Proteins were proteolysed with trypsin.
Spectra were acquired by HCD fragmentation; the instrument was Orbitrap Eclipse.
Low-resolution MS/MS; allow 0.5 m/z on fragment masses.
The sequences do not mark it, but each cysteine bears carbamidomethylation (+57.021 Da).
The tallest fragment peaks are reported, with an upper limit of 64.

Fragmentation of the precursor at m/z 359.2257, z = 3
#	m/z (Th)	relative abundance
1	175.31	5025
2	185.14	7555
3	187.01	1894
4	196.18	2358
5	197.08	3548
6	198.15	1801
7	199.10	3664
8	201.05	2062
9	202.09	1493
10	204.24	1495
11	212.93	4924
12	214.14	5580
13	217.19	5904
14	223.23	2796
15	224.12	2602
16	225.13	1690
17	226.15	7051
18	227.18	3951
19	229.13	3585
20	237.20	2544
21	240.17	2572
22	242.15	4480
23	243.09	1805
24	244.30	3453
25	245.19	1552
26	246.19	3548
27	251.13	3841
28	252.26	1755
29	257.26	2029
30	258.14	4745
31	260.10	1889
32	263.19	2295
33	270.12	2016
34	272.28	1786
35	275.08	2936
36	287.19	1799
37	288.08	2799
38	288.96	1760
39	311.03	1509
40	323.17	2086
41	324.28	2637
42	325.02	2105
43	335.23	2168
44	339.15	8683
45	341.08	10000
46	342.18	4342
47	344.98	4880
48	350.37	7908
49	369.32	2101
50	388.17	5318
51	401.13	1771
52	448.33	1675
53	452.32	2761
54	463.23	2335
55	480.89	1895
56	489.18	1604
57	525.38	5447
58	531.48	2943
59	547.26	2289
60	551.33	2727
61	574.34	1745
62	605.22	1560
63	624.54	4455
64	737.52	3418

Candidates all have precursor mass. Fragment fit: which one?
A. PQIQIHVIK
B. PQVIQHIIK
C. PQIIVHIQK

C, peptide PQIIVHIQK.

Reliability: 99%
What each peak is:
mz,ion
275.08,y2
388.17,y3
525.38,y4
263.19,y4^2+
624.54,y5
737.52,y6
369.32,y6^2+
226.15,b2
339.15,b3
452.32,b4
551.33,b5
344.98,b6^2+